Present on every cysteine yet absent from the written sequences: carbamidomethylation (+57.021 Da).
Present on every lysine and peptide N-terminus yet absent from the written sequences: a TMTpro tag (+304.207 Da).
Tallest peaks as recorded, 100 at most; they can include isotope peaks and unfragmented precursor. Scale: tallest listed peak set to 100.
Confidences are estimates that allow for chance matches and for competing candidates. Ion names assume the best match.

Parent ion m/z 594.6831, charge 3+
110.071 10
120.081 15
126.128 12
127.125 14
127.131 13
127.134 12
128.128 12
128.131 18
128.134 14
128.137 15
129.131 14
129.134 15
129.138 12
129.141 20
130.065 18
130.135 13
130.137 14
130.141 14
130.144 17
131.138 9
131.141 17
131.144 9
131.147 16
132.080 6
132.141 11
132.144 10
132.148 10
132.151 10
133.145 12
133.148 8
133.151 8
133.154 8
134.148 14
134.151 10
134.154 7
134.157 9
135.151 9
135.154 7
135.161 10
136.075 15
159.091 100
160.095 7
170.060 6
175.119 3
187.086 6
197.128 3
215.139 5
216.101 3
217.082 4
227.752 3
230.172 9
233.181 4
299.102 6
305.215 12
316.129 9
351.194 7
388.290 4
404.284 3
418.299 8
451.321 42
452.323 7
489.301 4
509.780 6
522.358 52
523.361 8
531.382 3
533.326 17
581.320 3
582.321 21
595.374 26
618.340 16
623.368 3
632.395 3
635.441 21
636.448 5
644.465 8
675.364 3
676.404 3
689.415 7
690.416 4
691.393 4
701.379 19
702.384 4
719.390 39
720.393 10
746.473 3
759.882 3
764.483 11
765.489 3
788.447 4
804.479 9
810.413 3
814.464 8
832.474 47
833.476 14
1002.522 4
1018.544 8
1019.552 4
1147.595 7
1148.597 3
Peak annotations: y1 +K at 451.321, y2 +A at 522.358, y3 +I at 635.441, y4 +E at 764.483, b2 +PS at 489.301, b3 +E at 618.340, b4 +T at 719.390, b5 +L at 832.474, b6 +W at 1018.544, b7 +E at 1147.595, y4-H2O at 746.473, b4-H2O at 701.379, b5-H2O at 814.464, a4 at 691.393, a5 at 804.479, int. TL-H2O at 197.128, int. TL at 215.139, int. SE at 217.082, int. WE at 316.129, W immonium at 159.091, intact tag at 305.215, reporter ion at 126.128, reporter ion at 127.125, reporter ion at 127.131, reporter ion at 127.134, reporter ion at 128.128, reporter ion at 128.131, reporter ion at 128.134, reporter ion at 128.137, reporter ion at 129.131, reporter ion at 129.134, reporter ion at 129.138, reporter ion at 129.141, reporter ion at 130.135, reporter ion at 130.137, reporter ion at 130.141, reporter ion at 130.144, reporter ion at 131.138, reporter ion at 131.141, reporter ion at 131.144, reporter ion at 131.147, reporter ion at 132.141, reporter ion at 132.144, reporter ion at 132.148, reporter ion at 132.151, reporter ion at 133.145, reporter ion at 133.148, reporter ion at 133.151, reporter ion at 133.154, reporter ion at 134.148, reporter ion at 134.151, reporter ion at 134.154, reporter ion at 134.157, reporter ion at 135.151, reporter ion at 135.154, reporter ion at 135.161, W immonium M+1 at 160.095, y1 M+1 at 452.323, y2 M+1 at 523.361, y3 M+1 at 636.448, b4-H2O M+1 at 702.384, b4 M+1 at 720.393, y4 M+1 at 765.489, b5 M+1 at 833.476, b6 M+1 at 1019.552, b7 M+1 at 1148.597
First choice: PSETLWEIAK
Conf.: secure, 99%
Modified residues: only the fixed ones | Formula: C70[13C]14H134N14[15N]4O23 | Precursor error: +3.0 ppm | Intensity explained: 79% | Cleavages seen: 8 of 9 | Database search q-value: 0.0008 | Protein match: Cytoplasmic dynein 2 light intermediate chain 1 (DYNC2LI1, Q8TCX1) | Residues: 2-11 | Taxon: Homo sapiens | Neutral mass: 1781.027 Da

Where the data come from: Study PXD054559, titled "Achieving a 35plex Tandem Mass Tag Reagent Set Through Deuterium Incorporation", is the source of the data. The sample was sourced from Homo sapiens. The sample: material: cells. The sample was digested using trypsin. Tandem mass spectra were obtained by HCD.